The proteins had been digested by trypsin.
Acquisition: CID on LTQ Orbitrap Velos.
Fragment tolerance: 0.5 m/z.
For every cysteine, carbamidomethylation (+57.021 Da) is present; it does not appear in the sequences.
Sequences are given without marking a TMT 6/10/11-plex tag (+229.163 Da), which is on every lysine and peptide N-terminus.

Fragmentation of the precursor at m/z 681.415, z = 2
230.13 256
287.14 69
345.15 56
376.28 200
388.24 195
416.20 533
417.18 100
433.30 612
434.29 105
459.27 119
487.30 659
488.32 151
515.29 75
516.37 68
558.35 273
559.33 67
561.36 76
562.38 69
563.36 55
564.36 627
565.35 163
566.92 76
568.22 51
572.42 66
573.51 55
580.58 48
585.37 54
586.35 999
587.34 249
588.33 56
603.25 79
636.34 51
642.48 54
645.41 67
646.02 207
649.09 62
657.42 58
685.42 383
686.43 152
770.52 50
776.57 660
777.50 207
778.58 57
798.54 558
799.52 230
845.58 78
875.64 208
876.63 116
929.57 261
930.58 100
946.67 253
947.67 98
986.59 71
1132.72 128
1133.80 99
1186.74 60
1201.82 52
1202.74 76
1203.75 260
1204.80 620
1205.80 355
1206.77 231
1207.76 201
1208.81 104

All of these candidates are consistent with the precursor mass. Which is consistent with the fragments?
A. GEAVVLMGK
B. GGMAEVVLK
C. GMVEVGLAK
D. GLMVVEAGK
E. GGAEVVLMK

Candidate A: GEAVVLMGK. Ion types: b and y; matched: 14 for A, 4 for B, 5 for C, 6 for D and 4 for E.

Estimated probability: 99%
Peaks accounted for:
287.14 → b1
376.28 → y1
388.24 → a2
416.20 → b2
417.18 → b2 iso1
433.30 → y2
434.29 → y2 iso1
459.27 → a3
487.30 → b3
488.32 → b3 iso1
558.35 → a4
564.36 → y3
565.35 → y3 iso1
586.35 → b4
587.34 → b4 iso1
657.42 → a5
685.42 → b5
686.43 → b5 iso1
770.52 → a6
776.57 → y5
777.50 → y5 iso1
798.54 → b6
799.52 → b6 iso1
875.64 → y6
876.63 → y6 iso1
929.57 → b7
930.58 → b7 iso1
946.67 → y7
947.67 → y7 iso1
986.59 → b8